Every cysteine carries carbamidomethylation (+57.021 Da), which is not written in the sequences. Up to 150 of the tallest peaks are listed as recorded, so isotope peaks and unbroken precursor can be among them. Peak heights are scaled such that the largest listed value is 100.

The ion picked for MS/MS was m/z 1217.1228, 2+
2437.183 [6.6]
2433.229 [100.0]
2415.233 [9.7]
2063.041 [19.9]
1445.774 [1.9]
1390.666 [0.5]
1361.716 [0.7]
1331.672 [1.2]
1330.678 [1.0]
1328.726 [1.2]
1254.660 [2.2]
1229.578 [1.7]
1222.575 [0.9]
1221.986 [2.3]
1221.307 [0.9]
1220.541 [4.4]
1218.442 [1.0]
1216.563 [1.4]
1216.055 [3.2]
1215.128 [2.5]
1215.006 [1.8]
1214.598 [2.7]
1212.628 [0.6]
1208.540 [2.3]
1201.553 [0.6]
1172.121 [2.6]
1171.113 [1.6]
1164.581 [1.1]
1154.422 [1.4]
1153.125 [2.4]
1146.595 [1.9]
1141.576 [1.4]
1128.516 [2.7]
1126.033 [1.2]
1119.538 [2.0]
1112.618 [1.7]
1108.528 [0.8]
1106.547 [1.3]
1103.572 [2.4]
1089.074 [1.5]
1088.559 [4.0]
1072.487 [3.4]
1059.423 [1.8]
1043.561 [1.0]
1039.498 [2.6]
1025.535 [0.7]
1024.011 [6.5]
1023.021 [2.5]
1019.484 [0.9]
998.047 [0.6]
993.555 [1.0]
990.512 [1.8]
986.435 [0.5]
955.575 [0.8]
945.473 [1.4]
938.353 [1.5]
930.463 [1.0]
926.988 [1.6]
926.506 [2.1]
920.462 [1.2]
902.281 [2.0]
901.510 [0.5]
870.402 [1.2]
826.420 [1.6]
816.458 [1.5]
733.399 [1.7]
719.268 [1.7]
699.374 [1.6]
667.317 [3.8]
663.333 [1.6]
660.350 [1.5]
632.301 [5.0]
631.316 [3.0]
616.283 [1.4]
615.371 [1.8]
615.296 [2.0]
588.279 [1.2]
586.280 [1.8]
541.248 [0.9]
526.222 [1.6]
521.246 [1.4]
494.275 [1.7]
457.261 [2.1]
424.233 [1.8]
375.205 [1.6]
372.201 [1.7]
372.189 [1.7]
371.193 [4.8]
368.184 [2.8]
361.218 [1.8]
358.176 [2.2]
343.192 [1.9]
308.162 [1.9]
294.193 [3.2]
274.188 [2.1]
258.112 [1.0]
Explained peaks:
mz,ion
274.188,y2
930.463,y8
1043.561,y9
1330.678,y12
2063.041,y18
1088.559,y19++
258.112,b2
371.193,b3
631.316,b5
990.512,b8
1103.572,b9
1390.666,b12
372.189,y3-NH3
1025.535,y9-H2O
1023.021,y18-H2O++
343.192,a3
2433.229,precursor
1331.672,y12 isotope
Proposed sequence: QEIPYPYVLDATIDLNQADVR
Reliability: 90%
Formula: C109H169N27O36; Precursor mass error: +3.6 ppm; Share of listed intensity explained: 49%; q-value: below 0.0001; Source protein: AMP nucleosidase (amn, A0A0H3C461)

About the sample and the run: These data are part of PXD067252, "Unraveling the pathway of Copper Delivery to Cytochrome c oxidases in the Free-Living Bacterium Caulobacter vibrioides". The biological material was derived from Caulobacter vibrioides NA1000. Peptides were produced with trypsin as the protease. Measurements were performed with timsTOF Pro as the instrument.